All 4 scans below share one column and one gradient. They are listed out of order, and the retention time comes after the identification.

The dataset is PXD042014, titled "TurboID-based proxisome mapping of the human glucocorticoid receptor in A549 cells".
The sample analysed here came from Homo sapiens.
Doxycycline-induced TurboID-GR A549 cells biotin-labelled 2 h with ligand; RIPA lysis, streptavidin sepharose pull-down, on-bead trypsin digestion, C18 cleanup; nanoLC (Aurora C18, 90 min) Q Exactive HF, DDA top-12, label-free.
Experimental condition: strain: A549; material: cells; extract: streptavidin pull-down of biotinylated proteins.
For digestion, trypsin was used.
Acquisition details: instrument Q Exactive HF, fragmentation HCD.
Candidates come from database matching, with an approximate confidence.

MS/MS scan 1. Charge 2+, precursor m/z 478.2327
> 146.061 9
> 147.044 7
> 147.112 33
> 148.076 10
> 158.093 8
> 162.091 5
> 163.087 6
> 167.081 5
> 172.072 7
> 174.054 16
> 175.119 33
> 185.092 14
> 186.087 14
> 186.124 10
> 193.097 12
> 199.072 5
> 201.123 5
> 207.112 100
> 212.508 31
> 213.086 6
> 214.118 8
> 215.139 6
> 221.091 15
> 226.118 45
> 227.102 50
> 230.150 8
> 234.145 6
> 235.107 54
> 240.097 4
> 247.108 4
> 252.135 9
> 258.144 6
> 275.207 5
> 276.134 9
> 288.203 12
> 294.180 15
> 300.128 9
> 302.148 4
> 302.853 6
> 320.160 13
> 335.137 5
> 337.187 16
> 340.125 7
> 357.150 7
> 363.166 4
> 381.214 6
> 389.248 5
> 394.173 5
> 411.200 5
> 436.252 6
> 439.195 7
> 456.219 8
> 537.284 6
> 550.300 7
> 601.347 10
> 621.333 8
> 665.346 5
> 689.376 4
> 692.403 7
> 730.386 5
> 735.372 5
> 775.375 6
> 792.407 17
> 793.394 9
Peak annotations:
147.11 → y1 +K
337.19 → y2 +W(+3.99)
436.25 → y3 +V
550.30 → y4 +N
621.33 → y5 +A
735.37 → y6 +N
792.41 → y7 +G
221.09 → b2 +YG
335.14 → b3 +N
320.16 → y2-NH3
775.38 → y7-NH3
193.10 → a2
Peptide: YGNANVW(+3.99)K, probability 90%
RT: 25.7 min

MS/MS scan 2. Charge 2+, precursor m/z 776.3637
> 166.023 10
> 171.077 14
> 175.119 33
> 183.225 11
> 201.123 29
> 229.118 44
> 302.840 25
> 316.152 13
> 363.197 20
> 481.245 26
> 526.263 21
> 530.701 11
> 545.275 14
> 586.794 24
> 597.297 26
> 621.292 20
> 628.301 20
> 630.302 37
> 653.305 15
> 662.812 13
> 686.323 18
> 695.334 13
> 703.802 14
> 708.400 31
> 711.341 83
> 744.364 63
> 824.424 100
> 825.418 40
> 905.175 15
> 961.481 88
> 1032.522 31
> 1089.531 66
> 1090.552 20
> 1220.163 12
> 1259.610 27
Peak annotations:
175.12 → y1 +R
363.20 → y3 +ST
526.26 → y4 +Y
597.30 → y5 +A
711.34 → y6 +N
824.42 → y7 +L
961.48 → y8 +H
481.25 → y8^2+
1032.52 → y9 +A
1089.53 → y10 +G
545.28 → y10^2+
229.12 → b2 +VE
316.15 → b3 +S
1259.61 → y12-CH4SO
653.31 → y12-H2O^2+
201.12 → a2
744.36 → parent-CH4SO^2+
Peptide: VESM(+15.99)GAHLNAYSTR, probability 99%
RT: 23.3 min

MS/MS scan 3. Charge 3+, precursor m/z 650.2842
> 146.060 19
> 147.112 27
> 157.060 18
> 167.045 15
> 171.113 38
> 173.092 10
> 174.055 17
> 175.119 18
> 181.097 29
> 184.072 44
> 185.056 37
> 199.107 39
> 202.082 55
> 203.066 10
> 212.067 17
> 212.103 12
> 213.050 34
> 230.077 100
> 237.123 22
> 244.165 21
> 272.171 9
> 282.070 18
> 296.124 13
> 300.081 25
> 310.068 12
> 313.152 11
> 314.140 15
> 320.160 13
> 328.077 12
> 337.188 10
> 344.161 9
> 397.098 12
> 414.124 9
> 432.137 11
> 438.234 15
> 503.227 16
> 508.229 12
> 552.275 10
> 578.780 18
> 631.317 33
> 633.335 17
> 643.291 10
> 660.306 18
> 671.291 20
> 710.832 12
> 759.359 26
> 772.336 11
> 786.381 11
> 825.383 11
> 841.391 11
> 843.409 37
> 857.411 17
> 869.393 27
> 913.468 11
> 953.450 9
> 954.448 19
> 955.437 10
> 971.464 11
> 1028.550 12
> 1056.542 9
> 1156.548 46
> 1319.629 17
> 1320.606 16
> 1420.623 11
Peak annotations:
147.11 → y1 +K
337.19 → y2 +W(+3.99)
438.23 → y3 +T
552.28 → y4 +N
786.38 → y6 +HP
843.41 → y7 +G
971.46 → y8 +Q
1156.55 → y10 +GQ
578.78 → y10^2+
1319.63 → y11 +Y
660.31 → y11^2+
710.83 → y12^2+ +T
759.36 → y13^2+ +P
230.08 → b2 +ND
432.14 → b4 +SD
320.16 → y2-NH3
631.32 → y5-H2O
953.45 → y8-H2O
954.45 → y8-NH3
212.07 → b2-H2O
213.05 → b2-NH3
300.08 → b3-NH3
414.12 → b4-H2O
202.08 → a2
171.11 → int PT-CO
181.10 → int PT-H2O
185.06 → int DS-H2O
199.11 → int PT
203.07 → int DS
212.10 → int PN
313.15 → int PNT
503.23 → int PNTW(+3.99)
Peptide: NDSDPTYGQQGHPNTW(+3.99)K, probability 90%
RT: 25.1 min

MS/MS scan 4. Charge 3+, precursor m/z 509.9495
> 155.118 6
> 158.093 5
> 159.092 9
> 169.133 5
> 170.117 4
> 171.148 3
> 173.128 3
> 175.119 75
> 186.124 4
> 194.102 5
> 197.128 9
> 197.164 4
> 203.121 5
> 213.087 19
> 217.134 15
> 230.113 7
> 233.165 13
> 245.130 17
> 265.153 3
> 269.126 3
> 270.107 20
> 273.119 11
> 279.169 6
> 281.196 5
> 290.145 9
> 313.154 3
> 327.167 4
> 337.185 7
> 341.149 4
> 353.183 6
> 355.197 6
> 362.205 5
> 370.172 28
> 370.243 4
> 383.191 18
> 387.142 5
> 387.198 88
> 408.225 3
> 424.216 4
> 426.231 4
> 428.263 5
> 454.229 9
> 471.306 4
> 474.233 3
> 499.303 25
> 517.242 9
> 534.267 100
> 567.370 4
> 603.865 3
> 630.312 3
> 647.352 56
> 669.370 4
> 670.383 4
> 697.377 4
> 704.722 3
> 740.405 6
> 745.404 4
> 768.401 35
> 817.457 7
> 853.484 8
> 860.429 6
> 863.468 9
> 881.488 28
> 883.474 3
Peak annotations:
175.12 → y1 +R
290.15 → y2 +D
387.20 → y3 +P
194.10 → y3^2+
534.27 → y4 +F
647.35 → y5 +I
817.46 → y7 +GL
158.09 → b2^2+ +KW
428.26 → b3 +L
499.30 → b4 +A
768.40 → b7 +PDG
881.49 → b8 +L
273.12 → y2-NH3
370.17 → y3-NH3
517.24 → y4-NH3
471.31 → a4
740.41 → a7
213.09 → int PD
217.13 → int FP-CO
245.13 → int FP
270.11 → int PDG
383.19 → int PDGL
159.09 → imm. W
Peptide: KWLAPDGLIFPDR, probability 99%
RT: 56.3 min